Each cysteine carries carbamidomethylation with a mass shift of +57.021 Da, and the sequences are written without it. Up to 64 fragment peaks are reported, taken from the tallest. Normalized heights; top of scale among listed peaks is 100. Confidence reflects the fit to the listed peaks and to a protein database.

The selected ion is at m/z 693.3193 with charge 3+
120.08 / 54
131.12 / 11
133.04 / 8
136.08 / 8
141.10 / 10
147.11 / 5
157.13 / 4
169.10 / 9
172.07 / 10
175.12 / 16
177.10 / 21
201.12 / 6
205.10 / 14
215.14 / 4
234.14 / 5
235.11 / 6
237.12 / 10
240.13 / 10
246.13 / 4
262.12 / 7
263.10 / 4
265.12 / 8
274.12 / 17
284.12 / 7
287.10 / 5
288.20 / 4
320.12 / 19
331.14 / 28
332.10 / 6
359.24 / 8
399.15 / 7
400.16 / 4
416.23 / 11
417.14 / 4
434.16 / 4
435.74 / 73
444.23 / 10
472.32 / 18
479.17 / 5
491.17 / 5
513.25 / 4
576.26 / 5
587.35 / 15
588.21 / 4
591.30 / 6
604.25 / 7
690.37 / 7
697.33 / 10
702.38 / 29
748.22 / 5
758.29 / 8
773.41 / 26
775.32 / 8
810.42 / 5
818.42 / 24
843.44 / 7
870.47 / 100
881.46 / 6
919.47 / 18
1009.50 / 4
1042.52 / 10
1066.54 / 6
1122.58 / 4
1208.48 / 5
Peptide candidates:
1. LCGLCGNFNGDPADDLALR: 99%
Chemical formula: C86H136N26O30S2
Calculated monoisotopic mass: 2076.9357 Da
Species: Homo sapiens
Stretches of unproven order: L1-C2, C5-N7, F8-N9, G10-D11
Fragment assignments: 120.08 immonium F, 133.04 immonium C(cam), 141.10 internal-PA-CO, 169.10 internal-PA, 172.07 internal-GN, 175.12 y1, 246.13 a2, 262.12 internal-NF, 274.12 b2, 284.12 internal-DPA, 287.10 internal-NGD, 288.20 y2, 331.14 b3, 332.10 internal-CGN, 359.24 y3, 399.15 internal-DPAD, 416.23 a4, 434.16 internal-FNGD, 435.74 y8²⁺, 444.23 b4, 472.32 y4, 479.17 internal-CGNF, 491.17 internal-CGLC, 513.25 y10-NH3²⁺, 587.35 y5, 702.38 y6, 758.29 b7-NH3, 773.41 y7, 775.32 b7, 870.47 y8, 1042.52 y10, 1208.48 b11
Looks chimeric with: GFDFTGAVEDISK [z=2] - 147.11 y1, 205.10 b2, 234.14 y2, 320.12 b3, 591.30 y5, 690.37 y6, 818.42 y8, 919.47 y9, 1066.54 y10

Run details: Taxon: Homo sapiens. The sample: material: colorectal tissue, microdissected cells (FFPE); clinical group: normal mucosa. Fragmentation was carried out by HCD.